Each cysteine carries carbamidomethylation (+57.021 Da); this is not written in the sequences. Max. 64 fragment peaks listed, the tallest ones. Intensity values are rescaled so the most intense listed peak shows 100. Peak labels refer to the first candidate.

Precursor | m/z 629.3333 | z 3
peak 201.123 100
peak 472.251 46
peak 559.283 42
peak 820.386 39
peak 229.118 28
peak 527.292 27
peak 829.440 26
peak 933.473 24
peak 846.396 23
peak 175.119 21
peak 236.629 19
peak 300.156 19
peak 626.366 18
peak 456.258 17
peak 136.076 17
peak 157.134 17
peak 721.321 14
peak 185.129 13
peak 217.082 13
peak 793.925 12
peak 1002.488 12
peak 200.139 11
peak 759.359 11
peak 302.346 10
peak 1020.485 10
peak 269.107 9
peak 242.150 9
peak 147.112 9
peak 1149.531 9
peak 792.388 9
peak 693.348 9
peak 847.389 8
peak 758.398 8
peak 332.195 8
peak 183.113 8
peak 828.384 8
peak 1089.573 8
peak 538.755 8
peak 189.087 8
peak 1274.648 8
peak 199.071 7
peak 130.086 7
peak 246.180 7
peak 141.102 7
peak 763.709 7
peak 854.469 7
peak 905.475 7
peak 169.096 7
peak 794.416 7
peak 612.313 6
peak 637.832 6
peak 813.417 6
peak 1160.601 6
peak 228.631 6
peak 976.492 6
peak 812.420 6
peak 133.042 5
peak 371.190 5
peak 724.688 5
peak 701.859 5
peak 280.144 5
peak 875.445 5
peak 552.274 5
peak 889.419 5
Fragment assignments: 147.112 y1 +K, 246.180 y2 +V, 976.492 y8, 1089.573 y9 +I, 1160.601 y10 +A, 1274.648 y11 +N, 637.832 y11^2, 701.859 y12^2 +Q, 758.398 y13^2 +L, 793.925 y14^2 +A, 829.440 y15^2 +A, 229.118 b2 +DI, 300.156 b3 +A, 371.190 b4 +A, 130.086 y1-NH3, 693.348 y12-NH3^2, 201.123 a2
Best match: DIAALQNAIDDKDKEVK (near certain)
Modified residues: none
Calculated mass: 1884.9793 Da
Precursor mass error: -0.6 ppm
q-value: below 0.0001
Neutral mass: 1884.978 Da

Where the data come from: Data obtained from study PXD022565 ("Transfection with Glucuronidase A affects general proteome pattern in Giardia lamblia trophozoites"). Source species: Giardia duodenalis assemblage B. Proteolysis: trypsin. Instrument = Q Exactive HF; fragmentation = HCD.